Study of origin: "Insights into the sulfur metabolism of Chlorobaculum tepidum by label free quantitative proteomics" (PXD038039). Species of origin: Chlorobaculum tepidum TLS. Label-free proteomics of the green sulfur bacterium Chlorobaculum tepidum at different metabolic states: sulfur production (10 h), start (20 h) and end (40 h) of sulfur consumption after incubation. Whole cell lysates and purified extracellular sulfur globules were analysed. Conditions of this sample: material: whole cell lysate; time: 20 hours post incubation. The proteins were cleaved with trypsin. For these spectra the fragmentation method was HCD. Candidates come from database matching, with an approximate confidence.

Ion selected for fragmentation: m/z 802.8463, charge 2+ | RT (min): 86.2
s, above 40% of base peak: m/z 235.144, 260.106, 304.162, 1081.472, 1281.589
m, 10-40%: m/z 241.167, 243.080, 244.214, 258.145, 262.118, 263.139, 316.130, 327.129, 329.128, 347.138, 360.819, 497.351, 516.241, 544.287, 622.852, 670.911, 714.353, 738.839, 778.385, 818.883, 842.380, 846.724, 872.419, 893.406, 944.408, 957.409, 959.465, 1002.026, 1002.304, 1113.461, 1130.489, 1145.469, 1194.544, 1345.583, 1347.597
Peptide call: MQSLGMDAYM[+15.9949]AGSAR
Estimated probability: 0.90
Mods: oxidation on M10
Formula: C64H105N19O23S3
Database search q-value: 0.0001
Protein match: Dinitrogenase iron-molybdenum cofactor biosynthesis domain-containing protein (CT1276, Q8KCY1)
Annotated peaks: y8 = 842.380 | y9 = 957.409 | y11 = 1145.469 | y13 = 1345.583 | b2 = 260.106 | b3 = 347.138 | y6-CH4SO = 544.287 | y8-CH4SO = 778.385 | y9-CH4SO = 893.406 | y11-CH4SO = 1081.472 | y13-CH4SO = 1281.589 | b2-NH3 = 243.080 | b3-H2O = 329.128 | internal-SLG = 258.145